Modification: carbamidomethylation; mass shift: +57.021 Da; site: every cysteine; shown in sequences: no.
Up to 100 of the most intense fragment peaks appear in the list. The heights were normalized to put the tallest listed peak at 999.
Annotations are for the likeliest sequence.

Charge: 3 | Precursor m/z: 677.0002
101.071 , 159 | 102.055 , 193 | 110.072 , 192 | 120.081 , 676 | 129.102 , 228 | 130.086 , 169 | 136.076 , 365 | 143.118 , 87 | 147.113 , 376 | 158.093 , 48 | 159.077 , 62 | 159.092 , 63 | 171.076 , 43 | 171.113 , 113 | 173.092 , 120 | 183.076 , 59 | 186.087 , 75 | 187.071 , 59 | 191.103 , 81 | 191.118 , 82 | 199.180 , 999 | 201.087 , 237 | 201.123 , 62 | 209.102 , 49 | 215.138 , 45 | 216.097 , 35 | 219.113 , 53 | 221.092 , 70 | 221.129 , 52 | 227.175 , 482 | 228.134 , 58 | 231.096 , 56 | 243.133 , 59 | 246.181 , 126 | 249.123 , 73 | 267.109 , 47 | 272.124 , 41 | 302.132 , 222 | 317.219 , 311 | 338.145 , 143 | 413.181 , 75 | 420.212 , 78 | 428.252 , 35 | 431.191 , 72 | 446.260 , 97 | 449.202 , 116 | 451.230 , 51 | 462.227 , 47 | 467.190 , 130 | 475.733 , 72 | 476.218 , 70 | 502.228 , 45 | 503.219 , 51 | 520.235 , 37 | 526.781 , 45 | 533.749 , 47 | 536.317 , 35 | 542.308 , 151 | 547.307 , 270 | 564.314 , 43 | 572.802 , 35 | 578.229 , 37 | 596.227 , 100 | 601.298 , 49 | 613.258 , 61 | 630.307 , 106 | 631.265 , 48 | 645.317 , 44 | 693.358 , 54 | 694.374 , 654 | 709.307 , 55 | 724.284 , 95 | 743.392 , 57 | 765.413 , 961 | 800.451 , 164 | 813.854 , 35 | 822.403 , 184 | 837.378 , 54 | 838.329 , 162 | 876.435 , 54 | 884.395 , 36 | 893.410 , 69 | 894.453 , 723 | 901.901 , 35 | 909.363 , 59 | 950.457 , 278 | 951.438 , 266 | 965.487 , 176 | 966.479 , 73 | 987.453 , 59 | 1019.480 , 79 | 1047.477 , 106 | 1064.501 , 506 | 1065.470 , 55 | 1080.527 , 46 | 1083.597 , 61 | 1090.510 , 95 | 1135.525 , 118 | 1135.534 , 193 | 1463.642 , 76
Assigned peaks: 147.113 -> y1 +K | 246.181 -> y2 +V | 317.219 -> y3 +A | 446.260 -> y4 +E | 547.307 -> y5 +T | 694.374 -> y6 +F | 765.413 -> y7 +A | 894.453 -> y8 +E | 965.487 -> y9 +A | 837.378 -> y15++ | 901.901 -> y16++ +E | 227.175 -> b2 +LL | 564.314 -> b5 +EAH | 693.358 -> b6 +E | 822.403 -> b7 +E | 950.457 -> b8 +Q | 475.733 -> b8++ | 1064.501 -> b9 +N | 1135.534 -> b10 +A | 129.102 -> y1-H2O | 130.086 -> y1-NH3 | 428.252 -> y4-H2O | 876.435 -> y8-H2O | 893.410 -> y16-NH3++ | 1047.477 -> b9-NH3 | 199.180 -> a2 | 536.317 -> a5 | 143.118 -> int. AV-CO | 158.093 -> int. NA-CO | 171.113 -> int. AV | 173.092 -> int. EA-CO | 183.076 -> int. EA-H2O | 186.087 -> int. NA | 191.118 -> int. AF-CO | 201.087 -> int. EA | 209.102 -> int. AH | 215.138 -> int. LE-CO | 219.113 -> int. AF | 221.129 -> int. FT-CO | 231.096 -> int. TE | 243.133 -> int. LE | 249.123 -> int. FT | 267.109 -> int. HE | 272.124 -> int. AEA | 302.132 -> int. TEA | 338.145 -> int. EAH | 449.202 -> int. EAFT | 451.230 -> int. LEAH | 467.190 -> int. EAHE | 101.071 -> Q immonium | 102.055 -> E immonium | 110.072 -> H immonium | 120.081 -> F immonium
Sequences that fit:
1) LLEAHEEQNAEAFTEAVK - 0.99
Modified residues: none; Elemental formula: C88H137N23O32; Monoisotopic mass: 2027.9800 Da; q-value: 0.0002; Protein match: Zgc:158643 (napbb, A1L245); Residues: 247-264; Observed mass: 2027.979 Da

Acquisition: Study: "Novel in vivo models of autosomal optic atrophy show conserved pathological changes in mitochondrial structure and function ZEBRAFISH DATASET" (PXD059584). Organism(s): Danio rerio. Conditions of this sample: material: larval heads. Peptides were produced with trypsin as the protease. The spectra were recorded on Q Exactive. Charge deconvolution was applied to those fragments whose charge was readable.